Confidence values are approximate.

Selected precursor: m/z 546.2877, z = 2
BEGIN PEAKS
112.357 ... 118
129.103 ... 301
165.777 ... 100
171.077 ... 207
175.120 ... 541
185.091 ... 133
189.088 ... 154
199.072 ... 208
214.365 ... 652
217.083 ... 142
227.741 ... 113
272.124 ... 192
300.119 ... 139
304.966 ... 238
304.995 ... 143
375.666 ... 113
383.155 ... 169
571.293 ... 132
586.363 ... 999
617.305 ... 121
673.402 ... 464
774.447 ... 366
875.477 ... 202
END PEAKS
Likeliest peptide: ESTTSPSVKR (99%)
Modified residues: none | Elemental formula: C44H78N14O18 | Error: -0.9 ppm | Share of listed intensity explained: 60% | Backbone bonds with an ion: 5 of 9 | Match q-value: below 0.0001 | Order not shown by the fragments: E1-S2, P6-K9
Explained peaks: 175.120 [y1]; 586.363 [y5]; 673.402 [y6]; 774.447 [y7]; 875.477 [y8]; 217.083 [b2]; 199.072 [b2-H2O]; 300.119 [b3-H2O]; 189.088 [a2]; 185.091 [SP internal]; 272.124 [SPS internal]

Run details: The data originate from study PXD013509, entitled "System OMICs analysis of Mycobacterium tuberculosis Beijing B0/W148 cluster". The sample material stems from Mycobacterium tuberculosis. Sample conditions: material: cells; medium: Middlebrook 7H9 with OADC; extract: whole-cell lysate, in-gel trypsin digest. Protein cleavage by trypsin. The experiment used Q Exactive as its mass spectrometer.